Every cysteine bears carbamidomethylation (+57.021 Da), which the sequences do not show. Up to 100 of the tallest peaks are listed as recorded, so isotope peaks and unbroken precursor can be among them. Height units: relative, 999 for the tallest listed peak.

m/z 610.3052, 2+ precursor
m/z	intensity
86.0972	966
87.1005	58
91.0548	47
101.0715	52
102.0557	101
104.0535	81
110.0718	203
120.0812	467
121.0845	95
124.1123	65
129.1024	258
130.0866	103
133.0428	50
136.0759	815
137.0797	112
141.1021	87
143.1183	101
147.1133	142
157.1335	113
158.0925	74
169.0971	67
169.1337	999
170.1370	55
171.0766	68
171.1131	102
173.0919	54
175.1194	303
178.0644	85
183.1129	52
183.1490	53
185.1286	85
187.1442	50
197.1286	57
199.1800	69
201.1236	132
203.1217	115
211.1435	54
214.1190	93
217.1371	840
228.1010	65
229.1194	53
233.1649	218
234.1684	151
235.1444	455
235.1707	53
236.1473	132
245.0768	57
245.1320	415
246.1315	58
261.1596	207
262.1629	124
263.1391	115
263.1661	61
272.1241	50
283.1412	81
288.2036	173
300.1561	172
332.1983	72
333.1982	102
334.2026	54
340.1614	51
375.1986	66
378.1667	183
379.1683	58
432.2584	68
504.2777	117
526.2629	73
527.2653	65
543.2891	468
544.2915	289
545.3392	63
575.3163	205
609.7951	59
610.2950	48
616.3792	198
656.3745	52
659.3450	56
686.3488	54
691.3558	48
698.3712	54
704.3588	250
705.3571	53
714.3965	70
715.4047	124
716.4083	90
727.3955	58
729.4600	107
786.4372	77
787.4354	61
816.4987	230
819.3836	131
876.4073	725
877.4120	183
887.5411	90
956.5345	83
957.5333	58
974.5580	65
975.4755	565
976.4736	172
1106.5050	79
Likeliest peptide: LMVGDEASELR, probability 0.99
Chemical formula: C50H86N14O19S
Theoretical neutral mass: 1218.5914 Da
Bonds covered: 8 of 10
Protein match: Actin-related protein 2 (ACTR2, P61160)
Residues: 55-65
Taxon: Homo sapiens
Peak annotations:
m/z 175.1194: y1
m/z 288.2036: y2
m/z 504.2777: y4
m/z 575.3163: y5
m/z 704.3588: y6
m/z 819.3836: y7
m/z 876.4073: y8
m/z 975.4755: y9
m/z 245.1320: b2
m/z 158.0925: y1-NH3
m/z 686.3488: y6-H2O
m/z 217.1371: a2
m/z 272.1241: int. VGD
m/z 86.0972: imm L/I
m/z 102.0557: imm E
m/z 104.0535: imm M
m/z 87.1005: imm L/I 13C
m/z 705.3571: y6 13C
m/z 877.4120: y8 13C
m/z 976.4736: y9 13C

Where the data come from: Material from Homo sapiens was analysed. The sample: material: colon mucosa biopsy; clinical group: rheumatoid arthritis, gastrointestinal healthy; method: label-free LC-MS/MS, Q Exactive Plus, positive DDA. How were the ions fragmented? By HCD.